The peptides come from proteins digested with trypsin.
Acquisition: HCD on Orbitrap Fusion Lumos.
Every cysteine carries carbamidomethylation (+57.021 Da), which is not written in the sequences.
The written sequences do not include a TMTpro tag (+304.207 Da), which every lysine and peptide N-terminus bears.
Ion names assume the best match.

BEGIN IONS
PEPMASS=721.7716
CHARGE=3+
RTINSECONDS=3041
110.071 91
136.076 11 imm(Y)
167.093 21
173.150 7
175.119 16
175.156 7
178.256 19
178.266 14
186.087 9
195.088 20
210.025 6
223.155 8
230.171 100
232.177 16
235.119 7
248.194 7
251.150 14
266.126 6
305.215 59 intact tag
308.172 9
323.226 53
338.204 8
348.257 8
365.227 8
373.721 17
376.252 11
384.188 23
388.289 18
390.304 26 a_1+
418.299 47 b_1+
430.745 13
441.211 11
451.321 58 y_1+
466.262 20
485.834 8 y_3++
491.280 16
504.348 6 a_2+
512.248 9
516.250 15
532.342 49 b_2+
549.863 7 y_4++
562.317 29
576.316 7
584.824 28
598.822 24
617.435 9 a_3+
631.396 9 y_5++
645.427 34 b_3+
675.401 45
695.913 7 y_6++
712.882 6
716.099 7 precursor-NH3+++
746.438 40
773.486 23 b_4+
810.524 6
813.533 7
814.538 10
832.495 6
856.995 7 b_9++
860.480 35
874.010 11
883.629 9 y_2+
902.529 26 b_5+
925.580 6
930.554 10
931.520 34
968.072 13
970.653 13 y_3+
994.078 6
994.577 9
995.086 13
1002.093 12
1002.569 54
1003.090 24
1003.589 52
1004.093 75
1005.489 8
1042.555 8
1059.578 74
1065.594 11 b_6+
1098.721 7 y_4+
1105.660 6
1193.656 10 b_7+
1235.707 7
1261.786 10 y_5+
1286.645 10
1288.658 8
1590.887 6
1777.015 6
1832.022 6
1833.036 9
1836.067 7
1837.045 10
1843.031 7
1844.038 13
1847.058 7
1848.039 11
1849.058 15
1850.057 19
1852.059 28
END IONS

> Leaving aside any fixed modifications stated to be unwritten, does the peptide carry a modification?
Nope.

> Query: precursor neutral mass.
Multiplying (m/z − 1.00728) by 3 gives a neutral mass of 2162.293 Da.

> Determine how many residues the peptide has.
A total of 10 residues.

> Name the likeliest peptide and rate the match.
LNLQEYQSKK - confident

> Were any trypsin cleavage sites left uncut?
Number missed: 1, directly after K9.

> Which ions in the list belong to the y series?
y1, y2, y3, y4, y5 and y6.

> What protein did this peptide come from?
Succinate--CoA ligase [GDP-forming] subunit beta, mitochondrial (Suclg2, Q9Z2I8), residues 39 to 48.

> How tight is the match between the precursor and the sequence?
The calculated m/z equals 721.7700; accordingly, the error equals +2.3 ppm.